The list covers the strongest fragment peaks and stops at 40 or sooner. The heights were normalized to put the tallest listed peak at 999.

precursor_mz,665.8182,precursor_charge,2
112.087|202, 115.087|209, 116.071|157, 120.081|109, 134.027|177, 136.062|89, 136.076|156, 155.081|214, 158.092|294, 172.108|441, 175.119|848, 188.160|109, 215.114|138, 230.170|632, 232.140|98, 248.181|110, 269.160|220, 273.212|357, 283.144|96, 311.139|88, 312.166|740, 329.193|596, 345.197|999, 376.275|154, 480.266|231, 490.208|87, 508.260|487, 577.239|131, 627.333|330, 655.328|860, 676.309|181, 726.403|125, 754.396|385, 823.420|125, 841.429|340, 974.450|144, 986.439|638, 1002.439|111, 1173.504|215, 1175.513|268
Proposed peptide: no peptide assigned
Precursor neutral mass: 1329.622 Da

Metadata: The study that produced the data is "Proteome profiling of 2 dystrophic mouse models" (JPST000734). organism=Mus musculus. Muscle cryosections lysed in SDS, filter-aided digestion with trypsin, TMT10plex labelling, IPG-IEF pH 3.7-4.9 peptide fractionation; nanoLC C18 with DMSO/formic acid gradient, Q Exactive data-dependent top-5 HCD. Conditions of this sample: strain: C57BL/6 background; material: tibialis anterior muscle; health: mixed: healthy and Duchenne muscular dystrophy models; time: 16 weeks of age; multiplexed genotypes: wild type, mdx, mdx52 (3 mice each); fraction: IEF fraction 07. Proteins were subjected to digestion with trypsin. Instrument and fragmentation method: Q Exactive, HCD.